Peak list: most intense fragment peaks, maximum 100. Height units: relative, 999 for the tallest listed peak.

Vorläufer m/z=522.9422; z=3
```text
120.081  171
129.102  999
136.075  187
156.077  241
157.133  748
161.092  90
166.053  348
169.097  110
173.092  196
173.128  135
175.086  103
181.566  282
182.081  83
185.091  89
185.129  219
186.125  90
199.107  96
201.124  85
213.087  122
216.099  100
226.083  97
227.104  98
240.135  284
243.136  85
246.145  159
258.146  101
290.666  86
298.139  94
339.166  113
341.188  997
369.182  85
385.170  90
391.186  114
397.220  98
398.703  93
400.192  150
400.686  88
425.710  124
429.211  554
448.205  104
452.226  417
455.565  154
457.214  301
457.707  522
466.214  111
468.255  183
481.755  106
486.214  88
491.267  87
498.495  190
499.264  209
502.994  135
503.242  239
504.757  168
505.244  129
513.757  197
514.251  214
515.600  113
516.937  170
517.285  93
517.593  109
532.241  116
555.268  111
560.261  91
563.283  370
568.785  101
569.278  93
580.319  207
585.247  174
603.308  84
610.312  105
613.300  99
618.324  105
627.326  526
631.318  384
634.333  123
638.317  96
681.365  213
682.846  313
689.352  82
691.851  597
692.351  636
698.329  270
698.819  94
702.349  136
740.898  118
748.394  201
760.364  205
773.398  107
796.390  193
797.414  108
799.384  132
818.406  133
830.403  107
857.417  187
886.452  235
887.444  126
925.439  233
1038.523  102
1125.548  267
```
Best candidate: ALEKSLEDTKNRY (prob. 0.99)
Mods: none | Formula: C67H111N19O24 | Theoretical neutral mass: 1565.8049 Da | Backbone bonds with an ion: 11 of 12 | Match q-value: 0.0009 | Protein match: Keratin, type I cytoskeletal 9 (KRT9, P35527) | Location: 393-405 | Neutral mass: 1565.805 Da | Specificity: one end was not made by the enzyme | Order not fixed by the main ion series: N11-R12
Marked peaks: 341.188 y5 2+ | 157.133 a2 | 692.351 y11 2+ isotope | 691.851 y11 2+ | 627.326 y10 2+ | 452.226 y3 | 563.283 y9 2+ | 682.846 y11-H2O 2+ | 1125.548 y9 | 886.452 b8 | 925.439 y7 | 185.129 b2 | 681.365 y5 | 499.264 y12 3+ | 580.319 y4 | 748.394 y12 2+ | 796.390 y6 | 136.075 Y immonium | 516.937 prec-H2O 3+ | 618.324 y10-H2O 2+ | 1038.523 y8 | 398.703 y6 2+ | 290.666 y4 2+ | 182.081 y1

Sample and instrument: The specimen is from Homo sapiens. The study determines cryo-EM structures of assembled TDP-43 filaments from prefrontal cortex of individuals with type A FTLD-TDP. Mass spectrometry of the sarkosyl-insoluble, pronase-treated filament fraction was used to identify post-translational modifications of assembled TDP-43. The two runs are STAGE-tip fractions of chymotryptic digests; there is no control group. The digest was prepared with chymotrypsin. Fragment spectra were generated by HCD and measured on Orbitrap Eclipse.